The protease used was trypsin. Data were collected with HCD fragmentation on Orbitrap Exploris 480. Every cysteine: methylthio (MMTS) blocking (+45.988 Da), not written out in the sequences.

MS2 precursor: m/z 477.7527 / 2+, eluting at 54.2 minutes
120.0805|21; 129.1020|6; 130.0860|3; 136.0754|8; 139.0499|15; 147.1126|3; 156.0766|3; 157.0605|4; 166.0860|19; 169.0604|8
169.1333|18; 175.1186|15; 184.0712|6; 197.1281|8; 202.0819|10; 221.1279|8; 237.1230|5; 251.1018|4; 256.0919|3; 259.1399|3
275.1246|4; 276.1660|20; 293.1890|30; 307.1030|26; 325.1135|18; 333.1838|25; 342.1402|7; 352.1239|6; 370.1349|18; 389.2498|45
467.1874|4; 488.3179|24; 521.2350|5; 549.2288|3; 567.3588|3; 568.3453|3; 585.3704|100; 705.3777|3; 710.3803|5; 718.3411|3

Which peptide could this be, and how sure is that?
(-17.03)-QGSNPVLTR, 99%

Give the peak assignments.
175.1186 [y1], 276.1660 [y2], 389.2498 [y3], 488.3179 [y4], 585.3704 [y5], 293.1890 [y5(2+)], 169.0604 [b2], 256.0919 [b3], 370.1349 [b4], 467.1874 [b5], 259.1399 [y2-NH3], 567.3588 [y5-H2O], 568.3453 [y5-NH3], 352.1239 [b4-H2O], 549.2288 [b6-NH3], 342.1402 [a4], 169.1333 [int(PV-CO)], 184.0712 [int(SN-H2O)], 197.1281 [int(PV)], 202.0819 [int(SN)]

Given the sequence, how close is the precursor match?
Theory gives m/z 477.7538; the error is then -2.3 ppm.

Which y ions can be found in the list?
y1, y2, y3, y4 and y5.

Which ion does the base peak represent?
The signal at m/z 585.3704 corresponds to y5, namely the last 5 residues (PVLTR), charge 1+.

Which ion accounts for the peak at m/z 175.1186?
m/z 175.1186 is labelled y1, which refers to the last residue (R), charge 1+.